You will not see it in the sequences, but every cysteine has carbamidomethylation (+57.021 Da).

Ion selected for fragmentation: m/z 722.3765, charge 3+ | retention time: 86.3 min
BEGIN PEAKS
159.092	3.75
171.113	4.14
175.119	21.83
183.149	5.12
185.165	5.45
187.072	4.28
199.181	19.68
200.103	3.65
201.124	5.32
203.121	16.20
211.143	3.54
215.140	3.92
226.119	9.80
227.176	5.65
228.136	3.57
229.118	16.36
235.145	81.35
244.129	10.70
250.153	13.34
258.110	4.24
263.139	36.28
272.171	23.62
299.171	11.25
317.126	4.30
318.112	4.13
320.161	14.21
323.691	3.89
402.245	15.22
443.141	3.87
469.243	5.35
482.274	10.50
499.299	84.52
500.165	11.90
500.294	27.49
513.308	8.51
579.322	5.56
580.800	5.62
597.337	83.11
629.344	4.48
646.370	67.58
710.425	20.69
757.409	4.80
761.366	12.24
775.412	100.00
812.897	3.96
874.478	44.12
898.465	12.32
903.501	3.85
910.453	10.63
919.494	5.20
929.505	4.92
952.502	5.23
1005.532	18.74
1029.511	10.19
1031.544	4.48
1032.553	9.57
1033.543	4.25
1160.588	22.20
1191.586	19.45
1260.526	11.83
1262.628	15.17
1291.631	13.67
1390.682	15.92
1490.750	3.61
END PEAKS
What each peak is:
| m/z | ion |
|---|---|
| 175.119 | y1 |
| 402.245 | y4 |
| 499.299 | y5 |
| 250.153 | y5++ |
| 646.370 | y6 |
| 323.691 | y6++ |
| 775.412 | y7 |
| 874.478 | y8 |
| 1005.532 | y9 |
| 1191.586 | y11 |
| 1262.628 | y12 |
| 263.139 | b2 |
| 320.161 | b3 |
| 903.501 | b8 |
| 1031.544 | b10 |
| 1160.588 | b11 |
| 580.800 | b11++ |
| 1291.631 | b12 |
| 1390.682 | b13 |
| 482.274 | y5-NH3 |
| 629.344 | y6-NH3 |
| 757.409 | y7-H2O |
| 235.145 | a2 |
| 171.113 | GL internal |
| 187.072 | GE internal |
| 200.103 | QA internal |
| 201.124 | LD-CO internal |
| 228.136 | VQ internal |
| 229.118 | LD internal |
| 244.129 | DK internal |
| 258.110 | AGE internal |
| 299.171 | VQA internal |
| 318.112 | GEM internal |
Matches: {"VYGLDKVQAGEMVEFPGGIR": 0.99}
Modifications: none; Molecular formula: C97H153N25O29S; Theoretical neutral mass: 2164.0987 Da; Explained intensity: 66%; From protein: ATP synthase subunit alpha (atpA, A1B8N8)

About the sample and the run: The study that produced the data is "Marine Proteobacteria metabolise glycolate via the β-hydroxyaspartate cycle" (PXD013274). The sample derives from Paracoccus denitrificans PD1222. Conditions of this sample: strain: PD1222; material: cells; time: mid-exponential phase; extract: SDS lysate, tryptic peptides (SP3). Digestion: trypsin. The instrument was Q Exactive.